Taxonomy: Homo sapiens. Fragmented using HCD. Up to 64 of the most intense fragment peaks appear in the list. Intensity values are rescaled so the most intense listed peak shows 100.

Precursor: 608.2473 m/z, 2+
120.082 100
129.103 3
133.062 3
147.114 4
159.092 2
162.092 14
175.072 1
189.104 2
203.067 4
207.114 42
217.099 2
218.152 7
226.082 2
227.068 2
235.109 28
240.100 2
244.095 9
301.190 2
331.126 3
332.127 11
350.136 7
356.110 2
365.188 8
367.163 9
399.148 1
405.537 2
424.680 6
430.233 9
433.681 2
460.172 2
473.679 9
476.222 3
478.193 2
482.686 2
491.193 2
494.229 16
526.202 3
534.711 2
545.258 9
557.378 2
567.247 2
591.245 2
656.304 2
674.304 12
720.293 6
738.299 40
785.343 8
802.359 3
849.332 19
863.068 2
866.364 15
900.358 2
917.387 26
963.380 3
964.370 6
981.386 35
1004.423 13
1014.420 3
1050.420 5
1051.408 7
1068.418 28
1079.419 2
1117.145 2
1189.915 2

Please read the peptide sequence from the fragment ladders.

The uncharged mass of the precursor at m/z 608.2473 (2+) is 1214.480 Da.

For the y series, read from the C-terminus and start from water plus a proton (19.018):
y1 147.114: +128.096 = K
y2 218.152: +71.038 = A
y3 365.188: +147.036 = M(+15.99)
y4 494.229: +129.041 = E
y6 738.299: +244.070 = a gap (could be D + E, or M(+15.99) + P, in either order)
y7 866.364: +128.065 = Q
y8 981.386: +115.022 = D
y9 1068.418: +87.032 = S
From the final y ion to the full peptide (MH+): 147.07 = F

b series, N-terminal residue first, counted from a proton (1.007):
b2 235.109: +234.102 = a gap (could be A + Y, or F + S, or H + P, in either order)
b3 350.136: +115.027 = D
b4 478.193: +128.057 = Q

These singly charged ions give only part of the sequence: FSDQ(244.070 Da)EM(+15.99)AK.

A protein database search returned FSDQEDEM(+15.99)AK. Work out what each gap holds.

244.070 Da is ED, whose residues add up to 244.070.
Whole peptide: calculated 1214.476 Da, measured 1214.480.

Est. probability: 0.99
Fragment ions:
| m/z | ion |
|---|---|
| 120.082 | F immonium |
| 129.103 | y1-H2O |
| 147.114 | y1 |
| 175.072 | int. SD-CO |
| 203.067 | int. SD |
| 207.114 | a2 |
| 217.099 | b2-H2O |
| 218.152 | y2 |
| 235.109 | b2 |
| 244.095 | int. DQ |
| 301.190 | y3-CH4SO |
| 331.126 | int. SDQ |
| 332.127 | b3-H2O |
| 350.136 | b3 |
| 365.188 | y3 |
| 424.680 | y7-H2O 2+ |
| 430.233 | y4-CH4SO |
| 433.681 | y7 2+ |
| 460.172 | int. SDQE |
| 476.222 | y4-H2O |
| 478.193 | b4 |
| 482.686 | y8-NH3 2+ |
| 491.193 | y8 2+ |
| 494.229 | y4 |
| 526.202 | y9-NH3 2+ |
| 534.711 | y9 2+ |
| 545.258 | y5-CH4SO |
| 591.245 | y5-H2O |
| 674.304 | y6-CH4SO |
| 720.293 | y6-H2O |
| 738.299 | y6 |
| 802.359 | y7-CH4SO |
| 849.332 | y7-NH3 |
| 866.364 | y7 |
| 917.387 | y8-CH4SO |
| 963.380 | y8-H2O |
| 964.370 | y8-NH3 |
| 981.386 | y8 |
| 1004.423 | y9-CH4SO |
| 1050.420 | y9-H2O |
| 1051.408 | y9-NH3 |
| 1068.418 | y9 |